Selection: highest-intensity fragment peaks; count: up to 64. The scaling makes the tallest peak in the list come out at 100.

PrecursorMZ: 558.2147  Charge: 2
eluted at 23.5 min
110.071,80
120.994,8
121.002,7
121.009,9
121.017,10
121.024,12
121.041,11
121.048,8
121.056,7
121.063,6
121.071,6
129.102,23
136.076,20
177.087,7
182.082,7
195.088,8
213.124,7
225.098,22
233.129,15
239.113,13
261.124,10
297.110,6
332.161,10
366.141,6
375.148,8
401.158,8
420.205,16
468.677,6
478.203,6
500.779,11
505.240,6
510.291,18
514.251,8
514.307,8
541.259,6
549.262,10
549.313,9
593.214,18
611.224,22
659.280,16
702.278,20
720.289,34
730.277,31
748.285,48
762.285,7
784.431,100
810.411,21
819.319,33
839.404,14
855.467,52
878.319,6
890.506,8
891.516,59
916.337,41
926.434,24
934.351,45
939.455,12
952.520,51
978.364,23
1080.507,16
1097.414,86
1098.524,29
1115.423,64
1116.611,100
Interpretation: HTDCPGHADY, very high
Modifications: none
Theoretical neutral mass: 1114.4138 Da
Precursor mass error: +0.9 ppm
Intensity explained: 37%
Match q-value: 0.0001
Species: Homo sapiens
Order not shown by the fragments: P5-G6
Annotation: 182.082 y_1+, 297.110 y_2+, 659.280 y_6+, 762.285 y_7+, 978.364 y_9+, 239.113 b_2+, 611.224 b_6+, 748.285 b_7+, 819.319 b_8+, 934.351 b_9+, 593.214 b_6-H2O+, 730.277 b_7-H2O+, 401.158 b_8-H2O++, 916.337 b_9-H2O+, 720.289 a_7+, 1115.423 prec+, 478.203 int. PGHAD, 110.071 immonium H, 136.076 immonium Y

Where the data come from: The sample comes from Homo sapiens. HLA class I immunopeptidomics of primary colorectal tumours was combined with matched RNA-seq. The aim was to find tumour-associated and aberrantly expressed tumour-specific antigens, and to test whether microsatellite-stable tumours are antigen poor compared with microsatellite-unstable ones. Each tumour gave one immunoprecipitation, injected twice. The peptides were analyzed without enzymatic digestion. Instrument of acquisition: Orbitrap Ascend.